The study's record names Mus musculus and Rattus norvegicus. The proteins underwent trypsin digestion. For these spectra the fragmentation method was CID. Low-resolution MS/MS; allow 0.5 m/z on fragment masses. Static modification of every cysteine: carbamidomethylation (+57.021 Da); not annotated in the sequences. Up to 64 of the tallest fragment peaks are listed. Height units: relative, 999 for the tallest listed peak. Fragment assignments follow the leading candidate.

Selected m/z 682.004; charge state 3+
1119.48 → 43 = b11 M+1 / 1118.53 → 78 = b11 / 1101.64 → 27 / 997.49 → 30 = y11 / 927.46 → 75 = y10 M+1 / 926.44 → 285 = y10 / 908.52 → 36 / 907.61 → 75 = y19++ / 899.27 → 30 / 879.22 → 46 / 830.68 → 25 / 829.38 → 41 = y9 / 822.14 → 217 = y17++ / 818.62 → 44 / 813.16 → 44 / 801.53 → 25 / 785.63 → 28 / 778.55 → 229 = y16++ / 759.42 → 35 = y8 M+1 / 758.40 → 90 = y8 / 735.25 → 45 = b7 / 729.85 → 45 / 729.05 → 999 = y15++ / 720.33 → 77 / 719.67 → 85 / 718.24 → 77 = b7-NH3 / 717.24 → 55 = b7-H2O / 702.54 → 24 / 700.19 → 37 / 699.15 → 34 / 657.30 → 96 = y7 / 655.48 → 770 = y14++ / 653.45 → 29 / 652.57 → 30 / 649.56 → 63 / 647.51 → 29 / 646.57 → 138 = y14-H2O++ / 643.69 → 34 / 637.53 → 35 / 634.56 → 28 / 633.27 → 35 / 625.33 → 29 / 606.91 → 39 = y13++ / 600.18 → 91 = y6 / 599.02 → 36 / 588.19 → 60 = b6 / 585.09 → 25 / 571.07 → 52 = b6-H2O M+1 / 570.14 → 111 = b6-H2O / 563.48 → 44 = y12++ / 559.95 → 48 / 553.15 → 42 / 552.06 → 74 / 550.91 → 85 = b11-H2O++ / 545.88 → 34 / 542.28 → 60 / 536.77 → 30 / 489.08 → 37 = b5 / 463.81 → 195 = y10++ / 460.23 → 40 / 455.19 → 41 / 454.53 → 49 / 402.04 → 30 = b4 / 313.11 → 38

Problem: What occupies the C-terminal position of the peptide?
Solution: K = lysine.

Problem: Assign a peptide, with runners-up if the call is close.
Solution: DDGNSVFPSKAPATGPVAADK
Posterior probability: 0.99

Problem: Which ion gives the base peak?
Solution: mz=729.05; ion=y15++; description=the last 15 residues (FPSKAPATGPVAADK), charge 2+

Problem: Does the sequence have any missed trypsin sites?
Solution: The number of missed sites is 1: after K10.

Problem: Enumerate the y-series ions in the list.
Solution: y6, y7, y8, y9, y10, y11, y12, y13, y14, y15, y16, y17 and y19.